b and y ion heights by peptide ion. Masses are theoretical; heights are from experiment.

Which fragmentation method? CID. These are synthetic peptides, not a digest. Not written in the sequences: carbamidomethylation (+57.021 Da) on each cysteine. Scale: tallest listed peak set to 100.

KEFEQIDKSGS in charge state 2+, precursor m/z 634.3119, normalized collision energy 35
250.103  4.9 [y(3)]
258.145  17.3 [b(2)]
331.661  4.9 [b(5)^2]
378.198  58.0 [y(4)]
388.203  14.8 [b(6)^2]
405.213  19.8 [b(3)]
445.716  2.5 [b(7)^2]
493.225  55.6 [y(5)]
505.743  2.5 [y(9)^2]
509.764  6.2 [b(8)^2]
534.256  35.8 [b(4)]
553.280  64.2 [b(9)^2]
570.264  7.4 [y(10)^2]
581.791  67.9 [b(10)^2]
606.309  37.0 [y(6)]
662.314  13.6 [b(5)]
734.368  24.7 [y(7)]
775.398  56.8 [b(6)]
863.411  19.8 [y(8)]
890.425  100.0 [b(7)]
1010.479  59.3 [y(9)]
1018.520  54.3 [b(8)]
1139.521  43.2 [y(10)]

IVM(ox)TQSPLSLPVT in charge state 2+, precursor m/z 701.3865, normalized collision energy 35
316.187  64.0 [y(3)]
360.195  4.0 [b(3)]
429.271  17.0 [y(4)]
461.243  4.0 [b(4)]
516.303  9.0 [y(5)]
589.301  51.0 [b(5)]
629.387  11.0 [y(6)]
676.333  51.0 [b(6)]
726.440  42.0 [y(7)]
773.386  1.0 [b(7)]
813.472  46.0 [y(8)]
886.470  18.0 [b(8)]
941.530  5.0 [y(9)]
973.502  21.0 [b(9)]
1042.578  4.0 [y(10)]
1086.586  100.0 [b(10)]
1282.708  1.0 [b(12)]

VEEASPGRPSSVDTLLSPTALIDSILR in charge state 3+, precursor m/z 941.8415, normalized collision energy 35
288.203  2.0 [y(2)]
358.161  1.0 [b(3)]
401.287  3.0 [y(3)]
429.198  2.0 [b(4)]
488.319  11.0 [y(4)]
516.230  2.0 [b(5)]
549.830  19.0 [y(10)^2]
593.346  7.0 [y(11)^2]
598.799  2.0 [b(12)^2]
603.346  15.0 [y(5)]
613.283  2.0 [b(6)]
649.888  5.0 [y(12)^2]
656.312  2.0 [b(13)^2]
670.304  2.0 [b(7)]
706.430  2.0 [y(13)^2]
706.836  9.0 [b(14)^2]
716.430  19.0 [y(6)]
756.953  3.0 [y(14)^2]
763.378  41.0 [b(15)^2]
814.467  2.0 [y(15)^2]
819.920  69.0 [b(16)^2]
826.405  6.0 [b(8)]
829.514  20.0 [y(7)]
863.436  100.0 [b(17)^2]
864.001  24.0 [y(16)^2]
900.551  11.0 [y(8)]
907.517  1.0 [y(17)^2]
911.963  11.0 [b(18)^2]
923.458  14.0 [b(9)]
962.487  2.0 [b(19)^2]
998.005  11.0 [b(20)^2]
999.560  6.0 [y(19)^2]
1001.599  6.0 [y(9)]
1010.490  3.0 [b(10)]
1054.547  19.0 [b(21)^2]
1097.522  3.0 [b(11)]
1098.652  97.0 [y(10)]
1111.089  18.0 [b(22)^2]
1154.647  17.0 [y(22)^2]
1168.603  13.0 [b(23)^2]
1185.684  68.0 [y(11)]
1196.591  3.0 [b(12)]
1198.163  4.0 [y(23)^2]
1212.119  6.0 [b(24)^2]
1233.682  4.0 [y(24)^2]
1268.661  18.0 [b(25)^2]
1298.203  1.0 [y(25)^2]
1298.768  31.0 [y(12)]
1311.618  3.0 [b(13)]
1325.203  6.0 [b(26)^2]
1411.852  1.0 [y(13)]
1412.665  3.0 [b(14)]
1525.749  5.0 [b(15)]
1638.833  6.0 [b(16)]
1725.865  6.0 [b(17)]
1726.995  7.0 [y(16)]

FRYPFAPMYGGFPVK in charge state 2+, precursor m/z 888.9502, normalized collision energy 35
304.177  11.0 [b(2)]
343.234  35.0 [y(3)]
440.229  2.0 [b(7)^2]
449.728  2.0 [y(8)^2]
467.240  9.0 [b(3)]
490.302  7.0 [y(4)]
505.749  2.0 [b(8)^2]
547.324  5.0 [y(5)]
587.281  3.0 [b(9)^2]
604.345  15.0 [y(6)]
644.303  8.0 [b(11)^2]
655.834  1.0 [y(12)^2]
711.361  14.0 [b(5)]
717.837  9.0 [b(12)^2]
737.365  8.0 [y(13)^2]
766.363  15.0 [b(13)^2]
767.409  15.0 [y(7)]
782.398  65.0 [b(6)]
815.416  11.0 [y(14)^2]
879.451  3.0 [b(7)]
898.449  2.0 [y(8)]
995.502  57.0 [y(9)]
1010.492  18.0 [b(8)]
1066.539  15.0 [y(10)]
1173.555  22.0 [b(9)]
1213.607  3.0 [y(11)]
1230.576  10.0 [b(10)]
1287.598  19.0 [b(11)]
1310.660  28.0 [y(12)]
1434.666  100.0 [b(12)]
1473.724  18.0 [y(13)]
1630.787  15.0 [b(14)]